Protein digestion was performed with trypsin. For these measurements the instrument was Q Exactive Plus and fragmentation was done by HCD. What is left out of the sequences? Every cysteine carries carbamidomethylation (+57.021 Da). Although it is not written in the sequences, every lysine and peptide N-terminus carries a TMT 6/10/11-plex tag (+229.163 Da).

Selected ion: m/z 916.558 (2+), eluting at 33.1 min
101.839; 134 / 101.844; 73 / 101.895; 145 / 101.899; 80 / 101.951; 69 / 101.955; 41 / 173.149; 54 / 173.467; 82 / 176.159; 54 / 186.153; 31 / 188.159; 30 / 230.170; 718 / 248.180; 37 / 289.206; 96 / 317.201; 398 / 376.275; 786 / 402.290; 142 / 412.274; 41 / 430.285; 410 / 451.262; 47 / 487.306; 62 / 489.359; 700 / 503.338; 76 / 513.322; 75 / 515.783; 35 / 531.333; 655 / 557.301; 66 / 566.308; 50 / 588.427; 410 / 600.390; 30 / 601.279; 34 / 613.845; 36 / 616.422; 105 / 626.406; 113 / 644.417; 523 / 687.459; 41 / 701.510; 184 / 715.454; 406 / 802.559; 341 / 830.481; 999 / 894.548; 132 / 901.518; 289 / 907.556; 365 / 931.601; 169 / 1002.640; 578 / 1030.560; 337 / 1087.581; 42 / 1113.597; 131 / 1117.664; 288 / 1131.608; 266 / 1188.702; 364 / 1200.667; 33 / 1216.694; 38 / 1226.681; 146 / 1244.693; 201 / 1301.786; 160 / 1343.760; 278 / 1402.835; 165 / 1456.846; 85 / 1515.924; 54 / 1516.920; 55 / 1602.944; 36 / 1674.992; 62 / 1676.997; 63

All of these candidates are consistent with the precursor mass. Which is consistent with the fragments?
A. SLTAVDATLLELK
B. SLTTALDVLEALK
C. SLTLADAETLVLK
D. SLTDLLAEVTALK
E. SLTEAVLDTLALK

Option C. Per candidate, the matched b and y ions number 10 for A, 10 for B, 24 for C, 10 for D and 12 for E.

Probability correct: 0.99
Assigned peaks:
230.170 → tag ion
289.206 → a1
317.201 → b1
376.275 → y1
402.290 → a2
412.274 → b2-H2O
430.285 → b2
489.359 → y2
503.338 → a3
513.322 → b3-H2O
531.333 → b3
588.427 → y3
616.422 → a4
626.406 → b4-H2O
644.417 → b4
687.459 → a5
701.510 → y4
715.454 → b5
802.559 → y5
830.481 → b6
901.518 → b7
907.556 → parent-H2O 2+
931.601 → y6
1002.640 → y7
1030.560 → b8
1113.597 → b9-H2O
1117.664 → y8
1131.608 → b9
1188.702 → y9
1216.694 → a10
1226.681 → b10-H2O
1244.693 → b10
1301.786 → y10
1343.760 → b11
1402.835 → y11
1456.846 → b12
1515.924 → y12
1516.920 → y12 isotope